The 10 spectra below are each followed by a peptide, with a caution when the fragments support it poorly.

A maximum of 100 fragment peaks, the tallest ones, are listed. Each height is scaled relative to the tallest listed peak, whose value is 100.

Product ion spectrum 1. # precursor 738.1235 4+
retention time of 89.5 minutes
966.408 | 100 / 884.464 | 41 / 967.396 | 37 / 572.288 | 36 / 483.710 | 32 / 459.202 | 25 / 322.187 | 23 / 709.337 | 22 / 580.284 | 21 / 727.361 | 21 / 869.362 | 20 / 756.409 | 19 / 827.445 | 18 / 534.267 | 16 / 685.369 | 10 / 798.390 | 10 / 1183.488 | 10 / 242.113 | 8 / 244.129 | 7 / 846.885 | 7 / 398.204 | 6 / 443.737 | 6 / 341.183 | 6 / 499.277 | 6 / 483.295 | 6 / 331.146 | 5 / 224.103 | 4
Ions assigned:
322.187	y2+ +FR
580.284	y5+ +SGN
709.337	y6+ +E
869.362	y7+ +C(cam)
966.408	y8+ +P
483.710	y8++
846.885	y16++
331.146	b2+ +(cam)-C(cam)L
459.202	b3+ +Q
572.288	b4+ +I
685.369	b5+ +L
756.409	b6+ +A
827.445	b7+ +A
884.464	b8+ +G
224.103	internal PGS-H2O
242.113	internal PGS
244.129	internal GSV
341.183	internal PGSV
398.204	internal PGSVG
Peptide matches:
1. (cam)-C(cam)LQILAAGLFLPGSVGITDPC(cam)ESGNFR (0.75)
Measured neutral mass: 2948.465 Da

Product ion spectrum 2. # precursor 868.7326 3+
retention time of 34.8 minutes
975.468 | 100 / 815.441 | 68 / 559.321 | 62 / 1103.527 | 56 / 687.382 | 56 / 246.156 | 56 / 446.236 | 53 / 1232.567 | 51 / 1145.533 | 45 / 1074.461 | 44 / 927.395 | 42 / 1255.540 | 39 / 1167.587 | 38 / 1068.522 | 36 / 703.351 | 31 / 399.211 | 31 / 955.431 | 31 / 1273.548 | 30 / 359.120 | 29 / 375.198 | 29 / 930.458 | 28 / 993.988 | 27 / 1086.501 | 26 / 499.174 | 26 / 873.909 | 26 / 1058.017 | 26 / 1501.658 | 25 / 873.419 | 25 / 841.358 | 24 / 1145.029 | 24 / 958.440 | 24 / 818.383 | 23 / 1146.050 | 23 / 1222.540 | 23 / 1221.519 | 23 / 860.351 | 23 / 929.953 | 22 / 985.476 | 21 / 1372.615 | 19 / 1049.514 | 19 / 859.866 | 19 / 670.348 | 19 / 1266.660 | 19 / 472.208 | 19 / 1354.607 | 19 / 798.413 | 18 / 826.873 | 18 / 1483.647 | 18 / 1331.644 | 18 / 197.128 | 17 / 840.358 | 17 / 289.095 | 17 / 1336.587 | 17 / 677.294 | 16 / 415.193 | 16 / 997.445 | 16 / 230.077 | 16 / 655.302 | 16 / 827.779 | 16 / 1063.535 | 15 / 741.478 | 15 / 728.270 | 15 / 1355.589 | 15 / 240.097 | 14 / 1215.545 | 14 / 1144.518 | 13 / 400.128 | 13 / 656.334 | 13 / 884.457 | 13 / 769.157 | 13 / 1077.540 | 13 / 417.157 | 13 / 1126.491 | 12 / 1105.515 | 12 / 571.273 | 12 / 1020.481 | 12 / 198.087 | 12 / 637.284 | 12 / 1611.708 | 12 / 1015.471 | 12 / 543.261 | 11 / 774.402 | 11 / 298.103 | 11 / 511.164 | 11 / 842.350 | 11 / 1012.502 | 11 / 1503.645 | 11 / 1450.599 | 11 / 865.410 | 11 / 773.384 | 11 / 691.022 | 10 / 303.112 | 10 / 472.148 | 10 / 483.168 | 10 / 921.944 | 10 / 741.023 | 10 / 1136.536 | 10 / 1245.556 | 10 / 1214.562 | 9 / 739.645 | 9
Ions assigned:
246.156	y2+ +AR
375.198	y3+ +E
446.236	y4+ +A
559.321	y5+ +L
687.382	y6+ +Q
815.441	y7+ +Q
975.468	y8+ +C(cam)
1103.527	y9+ +Q
1232.567	y10+ +E
1331.644	y11+ +V
873.419	y14++ +REE
929.953	y15++ +L
993.988	y16++ +Q
1058.017	y17++ +Q
1145.029	y18++ +C(pam)
1015.471	b8+
1144.518	b9+ +E
1273.548	b10+ +E
637.284	b10++
1372.615	b11+ +V
1501.658	b12+ +E
1215.545	b20++
670.348	y6-NH3+
798.413	y7-NH3+
399.211	y7-H2O++
958.440	y8-NH3+
1086.501	y9-NH3+
543.261	y9-H2O++
1214.562	y10-H2O+
985.476	y16-NH3++
1049.514	y17-NH3++
1136.536	y18-NH3++
298.103	b3-H2O+
472.148	b4-H2O+
728.270	b6-H2O+
841.358	b7-H2O+
997.445	b8-H2O+
1126.491	b9-H2O+
1255.540	b10-H2O+
1354.607	b11-H2O+
1355.589	b11-NH3+
1483.647	b12-H2O+
1611.708	b13-H2O+
1245.556	a10+
289.095	internal QC(cam)
303.112	internal C(pam)Q
415.193	internal REE
417.157	internal QC(cam)Q
930.458	y15++ isotope
1145.533	y18++ isotope
Peptide matches:
1. EGEC(pam)QQLREEVEQC(cam)QQLAEAR (0.90)
Matched intensity: 59%
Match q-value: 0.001
Protein match: FYVE and coiled-coil domain-containing protein 1 (FYCO1, Q9BQS8)
Measured neutral mass: 2603.176 Da

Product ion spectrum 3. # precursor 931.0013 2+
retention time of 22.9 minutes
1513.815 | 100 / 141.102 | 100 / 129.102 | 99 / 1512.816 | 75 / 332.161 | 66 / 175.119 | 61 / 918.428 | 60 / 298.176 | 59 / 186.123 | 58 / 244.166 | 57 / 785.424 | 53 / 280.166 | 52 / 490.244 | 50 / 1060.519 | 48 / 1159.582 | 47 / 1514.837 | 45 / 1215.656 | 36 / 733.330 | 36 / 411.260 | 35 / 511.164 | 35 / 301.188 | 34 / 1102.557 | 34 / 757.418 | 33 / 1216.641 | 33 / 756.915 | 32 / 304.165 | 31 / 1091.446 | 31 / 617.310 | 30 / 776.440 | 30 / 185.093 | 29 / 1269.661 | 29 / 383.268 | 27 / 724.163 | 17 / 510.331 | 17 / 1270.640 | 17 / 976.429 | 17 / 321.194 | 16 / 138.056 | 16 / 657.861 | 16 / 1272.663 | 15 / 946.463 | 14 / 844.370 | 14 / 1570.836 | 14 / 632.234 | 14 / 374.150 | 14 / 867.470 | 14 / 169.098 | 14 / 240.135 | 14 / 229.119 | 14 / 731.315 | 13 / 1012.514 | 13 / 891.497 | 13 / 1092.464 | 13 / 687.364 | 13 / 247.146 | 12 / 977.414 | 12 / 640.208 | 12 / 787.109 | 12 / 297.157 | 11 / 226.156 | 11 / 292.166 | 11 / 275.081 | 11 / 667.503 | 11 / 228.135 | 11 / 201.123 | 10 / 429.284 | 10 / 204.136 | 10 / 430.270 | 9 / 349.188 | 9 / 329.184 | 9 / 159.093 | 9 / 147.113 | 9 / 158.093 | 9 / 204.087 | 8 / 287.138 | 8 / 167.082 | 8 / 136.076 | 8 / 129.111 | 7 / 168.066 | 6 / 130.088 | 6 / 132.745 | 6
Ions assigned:
147.113	y1+ +K
244.166	y2+ +P
429.284	y3+ +K(cam)
687.364	y5+ +EE
946.463	y7+ +C(cam)V
1060.519	y8+ +N
1159.582	y9+ +V
1272.663	y10+ +I
785.424	y13++ +PSI
292.166	b2+ +KY
129.102	y1-H2O+
130.088	y1-NH3+
226.156	y2-H2O+
136.076	Y immonium
Peptide matches:
1. KYPSIIVNC(cam)VEEK(cam)PK (0.40)
Measured neutral mass: 1859.988 Da

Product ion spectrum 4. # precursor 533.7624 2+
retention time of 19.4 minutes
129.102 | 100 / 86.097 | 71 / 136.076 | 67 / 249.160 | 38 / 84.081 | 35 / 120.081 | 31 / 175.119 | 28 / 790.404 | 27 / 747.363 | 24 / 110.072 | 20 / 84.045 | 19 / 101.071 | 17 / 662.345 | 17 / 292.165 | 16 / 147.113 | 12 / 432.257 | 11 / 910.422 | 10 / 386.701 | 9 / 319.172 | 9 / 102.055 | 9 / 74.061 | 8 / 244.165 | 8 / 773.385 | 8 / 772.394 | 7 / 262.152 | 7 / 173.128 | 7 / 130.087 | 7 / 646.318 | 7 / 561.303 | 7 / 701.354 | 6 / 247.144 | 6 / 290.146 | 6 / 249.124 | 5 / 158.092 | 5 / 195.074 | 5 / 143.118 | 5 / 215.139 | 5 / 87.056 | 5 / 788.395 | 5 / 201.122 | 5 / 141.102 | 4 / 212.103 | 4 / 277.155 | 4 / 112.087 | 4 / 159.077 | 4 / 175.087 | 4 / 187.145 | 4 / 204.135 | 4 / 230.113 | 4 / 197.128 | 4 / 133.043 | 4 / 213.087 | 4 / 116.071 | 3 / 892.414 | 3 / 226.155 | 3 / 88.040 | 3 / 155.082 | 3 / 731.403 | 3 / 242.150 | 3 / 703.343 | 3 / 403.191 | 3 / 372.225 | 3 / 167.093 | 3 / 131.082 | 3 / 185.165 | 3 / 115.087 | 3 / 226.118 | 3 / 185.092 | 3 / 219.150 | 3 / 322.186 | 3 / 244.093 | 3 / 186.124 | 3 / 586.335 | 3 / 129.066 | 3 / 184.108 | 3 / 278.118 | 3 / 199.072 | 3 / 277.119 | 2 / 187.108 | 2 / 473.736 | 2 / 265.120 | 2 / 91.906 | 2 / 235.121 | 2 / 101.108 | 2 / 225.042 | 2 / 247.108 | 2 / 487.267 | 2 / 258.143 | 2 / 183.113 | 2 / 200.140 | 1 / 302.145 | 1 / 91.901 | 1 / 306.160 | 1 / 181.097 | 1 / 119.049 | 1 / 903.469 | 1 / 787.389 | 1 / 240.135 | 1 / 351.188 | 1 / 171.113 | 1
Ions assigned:
175.119	y1+ +R
290.146	y2+ +D
646.318	y5+ +LNE
747.363	y6+ +T
910.422	y7+ +Y
892.414	b7+
158.092	y1-NH3+
403.191	b3-H2O+
129.102	a1+
292.165	a2+
187.145	internal TL-CO
197.128	internal TL-H2O
215.139	internal TL
244.093	internal NE
247.108	internal YT-H2O
265.120	internal YT
74.061	T immonium
84.045	E-H2O immonium
86.097	L/I immonium
87.056	N immonium
88.040	D immonium
102.055	E immonium
112.087	R-NH3 immonium
136.076	Y immonium
Peptide matches:
1. (cam)-VYTLNEDR (0.50)
Measured neutral mass: 1065.510 Da

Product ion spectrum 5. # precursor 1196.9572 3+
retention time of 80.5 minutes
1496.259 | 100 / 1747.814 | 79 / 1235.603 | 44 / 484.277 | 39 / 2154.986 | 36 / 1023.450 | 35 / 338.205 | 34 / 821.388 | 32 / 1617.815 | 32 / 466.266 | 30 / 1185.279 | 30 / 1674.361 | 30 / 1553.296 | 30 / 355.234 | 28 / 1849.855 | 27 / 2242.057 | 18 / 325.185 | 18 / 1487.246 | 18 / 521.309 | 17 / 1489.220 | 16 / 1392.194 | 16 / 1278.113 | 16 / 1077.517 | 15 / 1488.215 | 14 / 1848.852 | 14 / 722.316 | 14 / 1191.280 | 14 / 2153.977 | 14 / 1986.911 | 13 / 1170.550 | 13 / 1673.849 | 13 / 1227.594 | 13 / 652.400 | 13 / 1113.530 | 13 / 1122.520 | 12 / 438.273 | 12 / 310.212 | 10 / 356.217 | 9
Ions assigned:
722.316	y6+
821.388	y7+ +V
1023.450	y9+ +SD
1122.520	y10+ +V
1235.603	y11+ +L
1747.814	y15+
1848.852	y16+ +T
2153.977	y19+ +PAH
1077.517	y19++
1170.550	y21++ +VS
1496.259	y27++
1673.849	y30++ +LEL
355.234	b3+ +QLL
484.277	b4+ +E
1487.246	y27-H2O++
338.205	b3-NH3+
466.266	b4-H2O+
325.185	internal PLN
356.217	internal LLE
438.273	internal LPLN
652.400	internal PLNLTI
1674.361	y30++ isotope
1849.855	y16+ isotope
2154.986	y19+ isotope
Peptide matches:
1. QLLELPLNLTIVSPAHTPNWDLVSDVVNSC(cam)SR as its M+1 isotope (0.65)
2. QLLELPLN(deam)LTIVSPAHTPNWDLVSDVVNSC(cam)SR (0.05)
Measured neutral mass: 3587.850 Da (M+1 peak)

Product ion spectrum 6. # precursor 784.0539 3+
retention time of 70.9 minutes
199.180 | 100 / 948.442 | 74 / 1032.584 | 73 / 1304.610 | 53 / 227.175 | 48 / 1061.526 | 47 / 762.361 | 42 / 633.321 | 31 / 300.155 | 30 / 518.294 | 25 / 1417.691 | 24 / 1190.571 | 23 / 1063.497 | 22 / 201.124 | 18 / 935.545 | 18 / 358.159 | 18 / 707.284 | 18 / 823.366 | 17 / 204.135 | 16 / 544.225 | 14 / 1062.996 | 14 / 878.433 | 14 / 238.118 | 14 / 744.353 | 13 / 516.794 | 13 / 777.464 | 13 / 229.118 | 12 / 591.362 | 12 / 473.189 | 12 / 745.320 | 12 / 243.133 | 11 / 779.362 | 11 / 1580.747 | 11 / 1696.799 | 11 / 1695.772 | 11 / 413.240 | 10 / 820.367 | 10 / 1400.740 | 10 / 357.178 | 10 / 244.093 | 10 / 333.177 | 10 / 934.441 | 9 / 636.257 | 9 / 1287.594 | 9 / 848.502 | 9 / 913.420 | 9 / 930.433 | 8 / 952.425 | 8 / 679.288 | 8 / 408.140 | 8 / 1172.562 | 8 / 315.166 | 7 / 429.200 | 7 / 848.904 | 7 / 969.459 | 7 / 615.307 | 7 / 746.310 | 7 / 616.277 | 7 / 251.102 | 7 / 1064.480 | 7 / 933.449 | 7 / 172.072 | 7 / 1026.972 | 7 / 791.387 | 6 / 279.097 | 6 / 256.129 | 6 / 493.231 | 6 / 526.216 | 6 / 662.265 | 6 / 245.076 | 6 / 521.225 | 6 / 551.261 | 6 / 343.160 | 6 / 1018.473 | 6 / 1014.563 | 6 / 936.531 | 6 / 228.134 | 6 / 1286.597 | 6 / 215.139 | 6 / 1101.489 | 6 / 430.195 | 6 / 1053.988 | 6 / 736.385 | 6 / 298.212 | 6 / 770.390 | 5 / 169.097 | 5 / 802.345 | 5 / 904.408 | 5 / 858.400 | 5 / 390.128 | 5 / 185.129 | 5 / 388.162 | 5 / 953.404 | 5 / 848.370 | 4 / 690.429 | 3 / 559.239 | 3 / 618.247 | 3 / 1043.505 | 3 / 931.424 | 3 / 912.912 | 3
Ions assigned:
204.135	y2+ +GK
333.177	y3+ +E
518.294	y4+ +K(cam)
633.321	y5+ +D
762.361	y6+ +E
948.442	y7+ +W
1061.526	y8+ +L
1190.571	y9+ +E
1304.610	y10+ +N
1417.691	y11+ +L
1580.747	y12+ +Y
1695.772	y13+ +D
912.912	y14++ +E
969.459	y15++ +L
1026.972	y16++ +D
227.175	b2+ +IL
298.212	b3+ +A
413.240	b4+ +D
770.390	b7+ +LED
933.449	b8+ +Y
315.166	y3-H2O+
615.307	y5-H2O+
744.353	y6-H2O+
930.433	y7-H2O+
931.424	y7-NH3+
1043.505	y8-H2O+
1172.562	y9-H2O+
1286.597	y10-H2O+
1287.594	y10-NH3+
904.408	y14-NH3++
1018.473	y16-NH3++
1053.988	y17-NH3++
199.180	a2+
185.129	internal LA
201.124	internal DL-CO
215.139	internal LE-CO
228.134	internal LN
229.118	internal DL
243.133	internal LE
244.093	internal NE
245.076	internal ED
251.102	internal DY-CO
279.097	internal DY
300.155	internal LAD
357.178	internal LNE
358.159	internal DLE
390.128	internal EDY-H2O
408.140	internal EDY
429.200	internal ADLE
430.195	internal EDK(cam)
473.189	internal DLED
521.225	internal LEDY
559.239	internal EDK(cam)E
Peptide matches:
1. ILADLEDYLNELWEDK(cam)EGK (0.75)
Measured neutral mass: 2349.140 Da

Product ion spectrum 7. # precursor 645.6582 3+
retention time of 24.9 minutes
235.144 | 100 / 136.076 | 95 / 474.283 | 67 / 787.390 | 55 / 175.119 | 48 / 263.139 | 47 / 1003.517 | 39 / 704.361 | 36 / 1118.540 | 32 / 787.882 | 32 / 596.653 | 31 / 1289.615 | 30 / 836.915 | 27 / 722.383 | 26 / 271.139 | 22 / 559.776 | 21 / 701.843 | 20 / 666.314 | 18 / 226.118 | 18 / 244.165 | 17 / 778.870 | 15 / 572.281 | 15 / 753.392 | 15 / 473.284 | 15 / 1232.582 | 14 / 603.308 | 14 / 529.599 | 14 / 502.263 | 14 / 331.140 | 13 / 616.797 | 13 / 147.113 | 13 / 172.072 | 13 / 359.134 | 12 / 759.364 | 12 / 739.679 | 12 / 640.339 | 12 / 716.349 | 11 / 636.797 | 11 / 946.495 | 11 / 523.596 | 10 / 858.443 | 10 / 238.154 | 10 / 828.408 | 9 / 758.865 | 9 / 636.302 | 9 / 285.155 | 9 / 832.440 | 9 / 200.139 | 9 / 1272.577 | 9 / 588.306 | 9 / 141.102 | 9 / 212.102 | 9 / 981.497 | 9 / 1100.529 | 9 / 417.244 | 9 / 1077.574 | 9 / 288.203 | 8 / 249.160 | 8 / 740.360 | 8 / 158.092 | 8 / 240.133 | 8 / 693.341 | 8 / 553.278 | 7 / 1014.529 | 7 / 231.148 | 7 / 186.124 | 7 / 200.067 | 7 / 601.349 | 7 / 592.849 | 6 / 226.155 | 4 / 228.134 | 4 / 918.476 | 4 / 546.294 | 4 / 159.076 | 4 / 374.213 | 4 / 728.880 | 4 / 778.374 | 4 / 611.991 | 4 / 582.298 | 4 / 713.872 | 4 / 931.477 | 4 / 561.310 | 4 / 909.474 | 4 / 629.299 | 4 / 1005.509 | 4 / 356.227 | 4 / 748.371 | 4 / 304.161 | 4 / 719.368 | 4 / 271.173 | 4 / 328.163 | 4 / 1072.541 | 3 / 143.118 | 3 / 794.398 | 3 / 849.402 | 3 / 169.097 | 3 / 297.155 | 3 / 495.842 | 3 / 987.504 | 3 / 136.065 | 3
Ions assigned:
175.119	y1+ +R
304.161	y2+ +E
417.244	y3+ +L
546.294	y4+ +E
1118.540	y9+
559.776	y9++
1232.582	y10+ +N
616.797	y10++
1289.615	y11+ +G
701.843	y12++ +L
758.865	y13++ +N
787.390	y14++ +G
836.915	y15++ +V
263.139	b2+ +VY
931.477	b9+
158.092	y1-NH3+
1100.529	y9-H2O+
1272.577	y11-NH3+
636.797	y11-NH3++
693.341	y12-NH3++
778.374	y14-H2O++
778.870	y14-NH3++
828.408	y15-NH3++
636.302	b12-NH3++
235.144	a2+
172.072	internal GN
200.139	internal NL-CO
228.134	internal NL
271.139	internal VGN
285.155	internal GNL
136.076	Y immonium
759.364	y13++ isotope
Peptide matches:
1. VYVGNLGNNGNK(cm)TELER (0.45)
Measured neutral mass: 1933.953 Da

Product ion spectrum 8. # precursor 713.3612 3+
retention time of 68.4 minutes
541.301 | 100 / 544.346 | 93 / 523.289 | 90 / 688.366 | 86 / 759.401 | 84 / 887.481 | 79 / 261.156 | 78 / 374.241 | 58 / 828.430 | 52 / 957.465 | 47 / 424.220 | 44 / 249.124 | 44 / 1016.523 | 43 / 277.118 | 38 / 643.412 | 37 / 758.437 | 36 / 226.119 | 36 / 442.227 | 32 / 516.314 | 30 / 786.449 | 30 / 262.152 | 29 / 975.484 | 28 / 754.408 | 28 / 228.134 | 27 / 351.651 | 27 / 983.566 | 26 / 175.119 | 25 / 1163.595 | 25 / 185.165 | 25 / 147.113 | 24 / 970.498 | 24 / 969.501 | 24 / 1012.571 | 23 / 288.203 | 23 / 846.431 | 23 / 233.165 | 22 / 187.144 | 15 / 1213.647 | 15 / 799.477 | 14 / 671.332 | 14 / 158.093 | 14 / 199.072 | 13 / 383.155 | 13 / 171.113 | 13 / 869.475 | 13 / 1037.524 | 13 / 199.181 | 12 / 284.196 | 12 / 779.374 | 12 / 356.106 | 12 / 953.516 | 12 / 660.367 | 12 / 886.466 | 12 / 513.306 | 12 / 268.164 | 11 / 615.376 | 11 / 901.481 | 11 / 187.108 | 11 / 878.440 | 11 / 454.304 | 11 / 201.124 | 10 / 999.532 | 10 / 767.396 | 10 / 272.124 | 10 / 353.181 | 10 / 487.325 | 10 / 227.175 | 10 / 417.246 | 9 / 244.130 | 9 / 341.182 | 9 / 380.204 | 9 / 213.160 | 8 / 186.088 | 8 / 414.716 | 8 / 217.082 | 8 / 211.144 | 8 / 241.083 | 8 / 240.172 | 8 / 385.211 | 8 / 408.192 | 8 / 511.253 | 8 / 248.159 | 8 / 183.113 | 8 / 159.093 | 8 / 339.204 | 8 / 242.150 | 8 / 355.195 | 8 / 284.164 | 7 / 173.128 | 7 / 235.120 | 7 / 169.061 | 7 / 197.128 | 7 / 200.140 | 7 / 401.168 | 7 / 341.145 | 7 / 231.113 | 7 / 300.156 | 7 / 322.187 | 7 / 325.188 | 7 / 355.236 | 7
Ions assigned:
147.113	y1+ +K
261.156	y2+ +N
374.241	y3+ +L
487.325	y4+ +L
544.346	y5+ +G
643.412	y6+ +V
758.437	y7+ +D
887.481	y8+ +E
1016.523	y9+ +E
1163.595	y10+ +F
171.113	b1+ +(cam)-L
268.164	b2+ +P
355.195	b3+ +S
442.227	b4+ +S
541.301	b5+ +V
688.366	b6+ +F
759.401	b7+ +A
846.431	b8+ +S
975.484	b9+ +E
244.130	y2-NH3+
869.475	y8-H2O+
424.220	b4-H2O+
523.289	b5-H2O+
828.430	b8-H2O+
957.465	b9-H2O+
240.172	a2+
513.306	a5+
660.367	a6+
187.108	internal SV
199.072	internal SE-H2O
199.181	internal LL-CO
200.140	internal LN-CO
217.082	internal SE
227.175	internal LL
228.134	internal LN
249.124	internal EF-CO
272.124	internal PSS
277.118	internal EF
284.196	internal GLL
401.168	internal EDVG
Peptide matches:
1. (cam)-LPSSVFASEFEEDVGLLNK (0.90)
Matched intensity: 63%
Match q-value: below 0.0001
Protein match: Protein LTV1 homolog (LTV1, Q96GA3)
Measured neutral mass: 2137.062 Da

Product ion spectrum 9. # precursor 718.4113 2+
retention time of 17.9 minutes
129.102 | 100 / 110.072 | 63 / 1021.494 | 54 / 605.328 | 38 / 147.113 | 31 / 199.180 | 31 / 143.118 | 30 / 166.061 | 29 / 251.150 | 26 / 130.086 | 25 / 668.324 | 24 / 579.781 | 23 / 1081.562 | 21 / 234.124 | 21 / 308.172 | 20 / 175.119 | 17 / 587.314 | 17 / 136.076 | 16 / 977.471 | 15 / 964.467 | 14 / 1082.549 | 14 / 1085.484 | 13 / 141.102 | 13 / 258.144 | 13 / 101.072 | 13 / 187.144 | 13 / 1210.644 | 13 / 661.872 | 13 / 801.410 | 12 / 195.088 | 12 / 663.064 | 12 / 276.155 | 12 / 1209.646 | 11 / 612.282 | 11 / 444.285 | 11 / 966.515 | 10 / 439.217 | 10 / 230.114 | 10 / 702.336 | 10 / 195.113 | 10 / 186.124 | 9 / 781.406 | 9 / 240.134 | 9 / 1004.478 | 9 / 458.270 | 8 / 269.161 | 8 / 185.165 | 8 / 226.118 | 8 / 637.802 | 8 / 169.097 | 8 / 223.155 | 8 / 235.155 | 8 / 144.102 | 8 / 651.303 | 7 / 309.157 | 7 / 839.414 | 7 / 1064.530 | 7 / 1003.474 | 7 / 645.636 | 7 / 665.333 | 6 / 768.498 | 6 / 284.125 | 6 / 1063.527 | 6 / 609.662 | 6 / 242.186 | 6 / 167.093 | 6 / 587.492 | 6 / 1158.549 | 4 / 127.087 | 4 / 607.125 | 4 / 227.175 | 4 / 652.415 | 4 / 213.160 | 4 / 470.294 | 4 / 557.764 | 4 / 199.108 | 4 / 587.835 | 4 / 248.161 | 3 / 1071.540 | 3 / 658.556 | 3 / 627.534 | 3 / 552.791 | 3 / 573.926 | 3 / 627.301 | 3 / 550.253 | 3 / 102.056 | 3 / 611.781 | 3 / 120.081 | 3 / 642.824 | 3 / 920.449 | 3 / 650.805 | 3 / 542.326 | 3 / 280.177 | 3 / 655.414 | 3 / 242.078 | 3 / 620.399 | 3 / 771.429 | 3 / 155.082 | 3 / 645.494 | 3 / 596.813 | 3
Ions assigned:
147.113	y1+ +K
276.155	y2+ +E
439.217	y3+ +Y
668.324	y5+ +TQ
781.406	y6+ +I
966.515	y7+ +K(cam)
1081.562	y8+ +D
1209.646	y9+ +K
605.328	y9++
661.872	y10++ +L
227.175	b2+ +LL
470.294	b4+ +KD
655.414	b5+ +K(cam)
768.498	b6+ +I
129.102	y1-H2O+
130.086	y1-NH3+
258.144	y2-H2O+
550.253	y4-NH3+
651.303	y5-NH3+
1064.530	y8-NH3+
596.813	y9-NH3++
199.180	a2+
542.326	internal LKDK(cam)
101.072	Q immonium
102.056	E immonium
136.076	Y immonium
1210.644	y9+ isotope
Peptide matches:
1. LLKDK(cam)ITQYEK (0.90)
Matched intensity: 37%
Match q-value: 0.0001
Protein match: Eukaryotic translation initiation factor 3 subunit J (EIF3J, O75822)
Measured neutral mass: 1434.808 Da

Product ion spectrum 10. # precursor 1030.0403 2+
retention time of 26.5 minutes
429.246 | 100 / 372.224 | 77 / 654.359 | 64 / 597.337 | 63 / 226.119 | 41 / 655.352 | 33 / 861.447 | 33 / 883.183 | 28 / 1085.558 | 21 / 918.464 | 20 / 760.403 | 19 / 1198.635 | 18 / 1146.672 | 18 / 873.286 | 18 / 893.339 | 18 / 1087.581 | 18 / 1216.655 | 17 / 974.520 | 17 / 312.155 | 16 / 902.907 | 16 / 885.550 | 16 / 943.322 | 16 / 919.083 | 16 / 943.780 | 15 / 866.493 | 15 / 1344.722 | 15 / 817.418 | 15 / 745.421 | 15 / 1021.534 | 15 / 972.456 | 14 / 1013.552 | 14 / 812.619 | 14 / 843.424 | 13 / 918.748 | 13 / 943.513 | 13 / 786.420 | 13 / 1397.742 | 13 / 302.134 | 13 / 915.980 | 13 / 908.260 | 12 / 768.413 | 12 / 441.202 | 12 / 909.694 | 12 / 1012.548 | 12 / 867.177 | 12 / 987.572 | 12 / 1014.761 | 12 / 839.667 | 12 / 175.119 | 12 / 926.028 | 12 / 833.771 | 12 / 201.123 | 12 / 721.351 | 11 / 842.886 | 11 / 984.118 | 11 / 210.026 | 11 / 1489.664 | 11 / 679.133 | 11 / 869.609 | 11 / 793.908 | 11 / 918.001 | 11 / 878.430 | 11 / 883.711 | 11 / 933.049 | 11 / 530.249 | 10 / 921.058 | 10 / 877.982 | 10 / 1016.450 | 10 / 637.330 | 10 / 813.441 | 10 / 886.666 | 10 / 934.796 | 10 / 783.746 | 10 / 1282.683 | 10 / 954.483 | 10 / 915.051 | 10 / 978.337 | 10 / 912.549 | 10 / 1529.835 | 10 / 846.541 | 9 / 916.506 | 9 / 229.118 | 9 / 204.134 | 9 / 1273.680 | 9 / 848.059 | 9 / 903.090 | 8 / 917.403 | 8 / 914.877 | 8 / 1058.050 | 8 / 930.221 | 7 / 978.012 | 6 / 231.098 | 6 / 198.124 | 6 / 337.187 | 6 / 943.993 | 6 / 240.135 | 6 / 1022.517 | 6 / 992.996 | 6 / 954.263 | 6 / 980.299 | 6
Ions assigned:
372.224	y3+ +PQK
597.337	y5+ +PQ
760.403	y6+ +Y
861.447	y7+ +T
974.520	y8+ +I
1216.655	y10+ +EL
1344.722	y11+ +Q
1529.835	y12+ +K(cam)
915.980	y15++ +TEA
229.118	b2+ +EV
530.249	b5+ +TEA
843.424	b7+ +K(cam)Q
972.456	b8+ +E
1085.558	b9+ +L
1198.635	b10+ +I
312.155	b3-H2O+
441.202	b4-H2O+
201.123	a2+
1021.534	precursor-NH3++
302.134	internal TEA
Peptide matches:
1. EVTEAK(cam)QELITYPQPQK (0.75)
Measured neutral mass: 2058.066 Da

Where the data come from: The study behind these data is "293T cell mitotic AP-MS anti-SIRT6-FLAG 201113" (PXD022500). The biological source of the sample is Homo sapiens. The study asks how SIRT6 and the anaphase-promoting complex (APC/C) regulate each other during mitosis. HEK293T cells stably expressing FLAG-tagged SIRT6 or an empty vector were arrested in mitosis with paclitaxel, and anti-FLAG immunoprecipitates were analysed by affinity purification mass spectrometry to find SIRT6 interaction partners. Recorded for this sample: strain: HEK293T; material: cells; treatment: paclitaxel (mitotic arrest); time: mitosis; medium: DMEM with 10% fetal bovine serum; extract: anti-FLAG immunoprecipitation, in-gel digest. Proteolysis: trypsin. Acquired on Q Exactive HF with HCD.